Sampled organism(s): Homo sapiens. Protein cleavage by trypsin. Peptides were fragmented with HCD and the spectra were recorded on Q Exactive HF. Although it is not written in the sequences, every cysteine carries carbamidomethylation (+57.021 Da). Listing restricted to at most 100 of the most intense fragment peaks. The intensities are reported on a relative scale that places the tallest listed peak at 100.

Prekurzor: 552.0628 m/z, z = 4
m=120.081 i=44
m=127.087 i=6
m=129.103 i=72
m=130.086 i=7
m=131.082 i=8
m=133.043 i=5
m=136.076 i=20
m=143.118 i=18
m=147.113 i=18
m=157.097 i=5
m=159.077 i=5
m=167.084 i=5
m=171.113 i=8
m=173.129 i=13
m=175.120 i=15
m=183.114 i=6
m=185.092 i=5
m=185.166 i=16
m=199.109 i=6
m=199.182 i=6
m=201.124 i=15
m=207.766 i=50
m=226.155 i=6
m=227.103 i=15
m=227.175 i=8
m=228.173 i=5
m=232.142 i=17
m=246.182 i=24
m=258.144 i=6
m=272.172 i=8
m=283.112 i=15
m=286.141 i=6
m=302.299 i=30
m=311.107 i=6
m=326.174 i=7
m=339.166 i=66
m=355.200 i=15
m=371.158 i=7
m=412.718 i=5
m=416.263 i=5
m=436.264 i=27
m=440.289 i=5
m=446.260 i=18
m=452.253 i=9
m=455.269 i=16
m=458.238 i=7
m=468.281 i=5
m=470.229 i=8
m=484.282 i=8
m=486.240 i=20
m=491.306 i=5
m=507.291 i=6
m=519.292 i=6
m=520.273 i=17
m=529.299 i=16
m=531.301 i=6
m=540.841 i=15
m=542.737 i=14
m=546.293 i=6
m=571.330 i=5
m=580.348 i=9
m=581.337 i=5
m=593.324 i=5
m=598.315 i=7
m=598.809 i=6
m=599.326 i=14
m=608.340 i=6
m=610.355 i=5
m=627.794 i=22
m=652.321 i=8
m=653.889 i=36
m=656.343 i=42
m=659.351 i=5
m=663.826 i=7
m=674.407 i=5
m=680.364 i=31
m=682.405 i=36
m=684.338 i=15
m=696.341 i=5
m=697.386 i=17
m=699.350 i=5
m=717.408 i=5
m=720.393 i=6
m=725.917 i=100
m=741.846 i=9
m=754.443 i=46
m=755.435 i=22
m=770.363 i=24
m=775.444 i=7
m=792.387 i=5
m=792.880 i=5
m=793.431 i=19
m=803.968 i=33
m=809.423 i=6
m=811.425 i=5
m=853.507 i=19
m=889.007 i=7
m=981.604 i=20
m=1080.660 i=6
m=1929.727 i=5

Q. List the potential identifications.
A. MPSLGIGVSGPEVKVPKGPEVK [99%]

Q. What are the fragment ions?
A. 147.113: y1, 246.182: y2, 529.299: y5, 754.443: y7, 853.507: y8, 981.604: y9, 491.306: y9++, 1080.660: y10, 540.841: y10++, 653.889: y12++, 436.264: y12+++, 682.405: y13++, 455.269: y13+++, 725.917: y14++, 484.282: y14+++, 775.444: y15++, 803.968: y16++, 889.007: y18++, 486.240: b5, 599.326: b6, 656.343: b7, 129.103: y1-H2O, 130.086: y1-NH3, 717.408: b15-H2O++, 571.330: a6, 258.144: internal-SLG, 326.174: internal-PEV, 355.200: internal-PSLG, 371.158: internal-SGPE, 468.281: internal-PSLGI, 608.340: internal-PKGPEV

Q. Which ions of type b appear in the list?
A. b5, b6 and b7.

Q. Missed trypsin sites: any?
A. Count: 2. Location: after K14 and K17.